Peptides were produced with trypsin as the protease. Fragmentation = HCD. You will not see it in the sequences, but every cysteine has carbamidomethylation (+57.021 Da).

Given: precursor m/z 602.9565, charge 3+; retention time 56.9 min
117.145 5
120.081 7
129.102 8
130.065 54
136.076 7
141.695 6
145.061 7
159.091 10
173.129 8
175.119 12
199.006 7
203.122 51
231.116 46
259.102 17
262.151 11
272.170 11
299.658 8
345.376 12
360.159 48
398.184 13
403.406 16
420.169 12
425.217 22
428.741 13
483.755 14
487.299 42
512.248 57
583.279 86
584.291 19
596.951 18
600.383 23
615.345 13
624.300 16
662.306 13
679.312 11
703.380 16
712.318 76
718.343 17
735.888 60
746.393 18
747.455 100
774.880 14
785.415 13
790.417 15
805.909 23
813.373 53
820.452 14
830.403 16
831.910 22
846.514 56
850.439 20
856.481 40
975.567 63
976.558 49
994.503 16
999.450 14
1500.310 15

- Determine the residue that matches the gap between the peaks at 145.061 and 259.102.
  A gap of 114.041 fits asparagine (N), residue mass 114.043.

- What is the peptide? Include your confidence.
  SGNLLHWWTEASYSR, probability 99%

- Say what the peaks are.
  175.119 -> y1 | 262.151 -> y2 | 425.217 -> y3 | 512.248 -> y4 | 583.279 -> y5 | 712.318 -> y6 | 813.373 -> y7 | 999.450 -> y8 | 718.343 -> y11++ | 774.880 -> y12++ | 831.910 -> y13++ | 145.061 -> b2 | 259.102 -> b3 | 994.503 -> b8 | 398.184 -> y7-H2O++ | 596.951 -> parent-H2O+++ | 136.076 -> imm(Y) | 159.091 -> imm(W)

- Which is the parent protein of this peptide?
  Endothelin-converting enzyme-like 1 (ECEL1, O95672), residues 628 to 642.